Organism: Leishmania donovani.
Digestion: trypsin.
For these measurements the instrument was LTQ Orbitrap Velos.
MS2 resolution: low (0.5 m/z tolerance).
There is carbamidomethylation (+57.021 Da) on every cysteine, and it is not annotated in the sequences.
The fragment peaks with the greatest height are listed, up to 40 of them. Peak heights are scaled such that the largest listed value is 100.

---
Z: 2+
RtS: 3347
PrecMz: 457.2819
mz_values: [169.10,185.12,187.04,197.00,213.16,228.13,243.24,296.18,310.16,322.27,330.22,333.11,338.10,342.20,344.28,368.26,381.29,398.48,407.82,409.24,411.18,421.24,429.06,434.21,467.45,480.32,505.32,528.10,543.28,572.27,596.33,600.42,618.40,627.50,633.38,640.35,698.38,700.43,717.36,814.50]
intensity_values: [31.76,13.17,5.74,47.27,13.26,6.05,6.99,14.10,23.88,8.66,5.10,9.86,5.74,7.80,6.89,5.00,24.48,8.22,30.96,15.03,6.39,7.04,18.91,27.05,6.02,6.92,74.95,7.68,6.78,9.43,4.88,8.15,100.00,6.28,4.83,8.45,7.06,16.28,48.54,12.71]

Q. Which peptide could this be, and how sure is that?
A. VPVLATTGR
Reliability: 99%

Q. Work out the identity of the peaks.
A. a(2) (169.10); b(2) (197.00); b(3) (296.18); y(6)++ (310.16); y(3) (333.11); a(4) (381.29); y(8)++ (407.82); b(4) (409.24); y(4) (434.21); b(5) (480.32); y(5) (505.32); y(6)-H2O (600.42); y(6) (618.40); y(7)-NH3 (700.43); y(7) (717.36); y(8) (814.50)